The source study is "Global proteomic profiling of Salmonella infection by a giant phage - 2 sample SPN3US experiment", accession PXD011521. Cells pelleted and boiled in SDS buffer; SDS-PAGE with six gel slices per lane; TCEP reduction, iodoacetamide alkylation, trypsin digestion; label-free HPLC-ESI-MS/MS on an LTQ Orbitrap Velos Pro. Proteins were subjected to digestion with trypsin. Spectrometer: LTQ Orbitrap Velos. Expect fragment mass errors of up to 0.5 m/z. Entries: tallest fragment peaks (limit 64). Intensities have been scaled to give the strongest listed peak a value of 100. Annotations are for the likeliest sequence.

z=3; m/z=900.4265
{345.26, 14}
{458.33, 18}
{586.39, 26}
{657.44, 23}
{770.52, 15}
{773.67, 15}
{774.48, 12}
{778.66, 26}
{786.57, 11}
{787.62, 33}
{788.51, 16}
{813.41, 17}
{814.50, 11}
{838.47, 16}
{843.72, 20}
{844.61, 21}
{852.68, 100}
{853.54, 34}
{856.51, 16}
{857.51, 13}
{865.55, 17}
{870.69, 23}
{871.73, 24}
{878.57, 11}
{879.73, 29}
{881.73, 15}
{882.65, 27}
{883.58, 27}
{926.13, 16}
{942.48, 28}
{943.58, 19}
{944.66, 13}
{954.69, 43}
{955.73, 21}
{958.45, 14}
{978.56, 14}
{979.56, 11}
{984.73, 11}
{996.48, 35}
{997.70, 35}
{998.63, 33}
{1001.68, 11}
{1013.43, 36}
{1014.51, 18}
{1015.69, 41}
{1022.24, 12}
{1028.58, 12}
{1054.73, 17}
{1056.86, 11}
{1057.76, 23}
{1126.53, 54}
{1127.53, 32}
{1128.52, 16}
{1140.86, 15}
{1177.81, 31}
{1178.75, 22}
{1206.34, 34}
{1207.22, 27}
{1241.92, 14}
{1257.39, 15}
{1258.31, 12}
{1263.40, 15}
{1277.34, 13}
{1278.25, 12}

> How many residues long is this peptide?
Residues: 24.

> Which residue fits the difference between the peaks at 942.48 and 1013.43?
The spacing comes out at 70.95. That corresponds to alanine (A), residue mass 71.04.

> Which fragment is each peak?
852.68 (y15²⁺); 1126.53 (y10); 954.69 (y17²⁺); 1013.43 (y9); 996.48 (b9); 1206.34 (b21²⁺); 787.62 (b14²⁺); 1127.53 (y10 iso1); 879.73 (b16²⁺); 942.48 (y8); 871.73 (y23³⁺); 943.58 (y8 iso1); 1014.51 (y9 iso1); 1054.73 (y19²⁺); 813.41 (y7); 926.13 (y16²⁺); 1257.39 (y22²⁺); 1140.86 (b20²⁺); 1241.92 (b22²⁺); 978.56 (b9-H2O); 1277.34 (b23²⁺); 1001.68 (b18²⁺); 979.56 (b9-H2O iso1); 814.50 (y7 iso1)

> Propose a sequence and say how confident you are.
SVFEELSGFPEHTILAEDMFMAAK
Confidence: 99%

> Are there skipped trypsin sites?
No, none.

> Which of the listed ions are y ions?
y7, y8, y9, y10, y15, y16, y17, y19, y22 and y23.

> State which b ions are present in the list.
b9, b14, b16, b18, b20, b21, b22 and b23.

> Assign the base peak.
m/z 852.68 is labelled y15²⁺, which refers to the last 15 residues (PEHTILAEDMFMAAK), charge 2+.